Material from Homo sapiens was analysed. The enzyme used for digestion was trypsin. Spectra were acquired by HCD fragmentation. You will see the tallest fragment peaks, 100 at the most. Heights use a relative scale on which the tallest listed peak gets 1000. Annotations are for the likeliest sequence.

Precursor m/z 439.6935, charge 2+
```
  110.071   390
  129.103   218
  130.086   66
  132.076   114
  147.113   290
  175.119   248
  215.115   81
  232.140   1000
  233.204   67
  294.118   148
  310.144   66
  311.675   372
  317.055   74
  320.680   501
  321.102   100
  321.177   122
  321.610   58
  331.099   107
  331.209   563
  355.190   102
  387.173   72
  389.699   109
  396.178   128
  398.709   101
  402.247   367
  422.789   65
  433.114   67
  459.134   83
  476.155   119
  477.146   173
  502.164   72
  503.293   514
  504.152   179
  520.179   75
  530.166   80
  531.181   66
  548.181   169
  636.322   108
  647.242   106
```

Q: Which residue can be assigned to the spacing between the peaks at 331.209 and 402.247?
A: A gap of 71.038 fits alanine (A), residue mass 71.037.

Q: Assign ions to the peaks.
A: y1+ = 175.119 | y2+ = 232.140 | y3+ = 331.209 | y4+ = 402.247 | y5+ = 503.293 | y6++ = 320.680 | y7++ = 396.178 | b4+ = 477.146 | b5+ = 548.181 | b6+ = 647.242 | y2-NH3+ = 215.115 | y6-H2O++ = 311.675 | y7-H2O++ = 387.173 | b4-H2O+ = 459.134 | b5-H2O+ = 530.166 | imm H = 110.071

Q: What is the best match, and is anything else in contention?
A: SC(+47.98)HTAVGR - 0.90

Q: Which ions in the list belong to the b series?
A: b4, b5 and b6.